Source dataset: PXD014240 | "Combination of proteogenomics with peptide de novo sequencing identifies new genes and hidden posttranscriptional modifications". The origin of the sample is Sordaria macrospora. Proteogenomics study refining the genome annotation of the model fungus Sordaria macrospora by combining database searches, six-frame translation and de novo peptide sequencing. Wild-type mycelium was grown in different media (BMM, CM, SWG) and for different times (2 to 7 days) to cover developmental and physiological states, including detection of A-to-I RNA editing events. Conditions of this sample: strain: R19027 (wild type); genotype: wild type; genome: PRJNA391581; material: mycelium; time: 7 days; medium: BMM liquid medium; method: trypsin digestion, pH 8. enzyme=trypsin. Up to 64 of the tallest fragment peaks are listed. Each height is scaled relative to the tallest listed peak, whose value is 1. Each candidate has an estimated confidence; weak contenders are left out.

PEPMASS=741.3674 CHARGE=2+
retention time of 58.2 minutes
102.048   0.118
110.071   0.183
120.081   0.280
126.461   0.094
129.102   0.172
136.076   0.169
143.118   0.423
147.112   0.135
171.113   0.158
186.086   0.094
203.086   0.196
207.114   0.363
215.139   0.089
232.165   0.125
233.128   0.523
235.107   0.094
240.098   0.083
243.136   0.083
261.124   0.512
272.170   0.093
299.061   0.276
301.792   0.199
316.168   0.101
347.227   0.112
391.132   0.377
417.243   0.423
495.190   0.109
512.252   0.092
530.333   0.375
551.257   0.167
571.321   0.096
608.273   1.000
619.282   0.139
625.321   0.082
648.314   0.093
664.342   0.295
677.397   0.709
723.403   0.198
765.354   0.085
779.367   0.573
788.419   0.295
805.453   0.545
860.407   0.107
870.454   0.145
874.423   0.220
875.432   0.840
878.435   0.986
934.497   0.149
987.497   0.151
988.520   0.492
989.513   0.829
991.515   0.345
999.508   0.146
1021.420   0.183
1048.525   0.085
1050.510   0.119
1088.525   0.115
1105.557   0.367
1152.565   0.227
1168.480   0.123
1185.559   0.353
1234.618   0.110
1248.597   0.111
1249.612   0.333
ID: SFPYLSTDEVAPR
Probability correct: 0.90
Competing matches: none
Mods: none | Elemental formula: C67H100N16O22 | Monoisotopic mass: 1480.7198 Da | Mass error: +0.3 ppm | Share of listed intensity explained: 9% | Backbone bonds with an ion: 5 of 12 | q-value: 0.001 | Protein match: ABC transporter domain-containing protein (SMACR_07172, A0A8S8ZNX7) | Location: 90-102 | Species: Sordaria macrospora | Observed mass: 1480.720 Da | Stretches of unproven order: S1-F2, P3-Y4, S6-D8, E9-A11, P12-R13
Peak assignments: 272.170 = y2 | 571.321 = y5 | 874.423 = y8 | 987.497 = y9 | 235.107 = b2 | 207.114 = a2 | 120.081 = immonium F | 136.076 = immonium Y